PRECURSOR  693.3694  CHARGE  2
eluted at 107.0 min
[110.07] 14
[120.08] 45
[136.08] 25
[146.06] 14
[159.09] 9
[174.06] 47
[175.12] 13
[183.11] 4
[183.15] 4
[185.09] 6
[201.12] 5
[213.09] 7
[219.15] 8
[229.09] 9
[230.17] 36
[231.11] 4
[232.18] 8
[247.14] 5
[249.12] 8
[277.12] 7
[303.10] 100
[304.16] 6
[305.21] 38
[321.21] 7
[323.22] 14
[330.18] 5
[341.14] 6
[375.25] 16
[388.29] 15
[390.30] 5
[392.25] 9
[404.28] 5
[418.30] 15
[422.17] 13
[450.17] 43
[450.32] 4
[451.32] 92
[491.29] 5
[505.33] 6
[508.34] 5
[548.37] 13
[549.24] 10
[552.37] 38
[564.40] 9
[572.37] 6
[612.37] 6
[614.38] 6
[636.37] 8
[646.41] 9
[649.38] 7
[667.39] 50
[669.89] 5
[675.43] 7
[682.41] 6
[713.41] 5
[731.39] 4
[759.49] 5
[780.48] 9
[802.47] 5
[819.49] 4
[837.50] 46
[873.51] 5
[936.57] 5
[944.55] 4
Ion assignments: {"b(2)": 303.10, "y(1)": 451.32, "b(1)": 174.06, "y(5)": 837.50, "imm(F)": 120.08, "b(3)": 450.17, "intact tag": 305.21, "a(1)": 146.06, "a(3)": 422.17, "b(4)": 549.24, "int(EF-CO)": 249.12, "int(FV-CO)": 219.15, "int(EF)": 277.12, "int(LS)": 201.12, "y(6)": 936.57, "int(FV)": 247.14, "int(LS-H2O)": 183.11, "y(5)-H2O": 819.49}
Candidates:
1. [Acetyl]-MEFVLSADK[TMTpro] | strong, 95%
Modified residues: acetylation on the N-terminus and a TMTpro tag on K9
Calculated monoisotopic mass: 1384.7233 Da
Bonds covered: 5 of 8
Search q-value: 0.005
Protein match: Olfactory receptor (Or10ag57, Q8VGT9)
Protein positions: 1-9
Protein's organism: Mus musculus
Residues whose order the peaks leave open: L5-D8

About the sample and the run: The analysed material came from Mus musculus. Sample details: material: chondrocytes; extract: total protein (unenriched); fraction: 10. Protein cleavage by trypsin. Mass spectrometer: Orbitrap Fusion Lumos.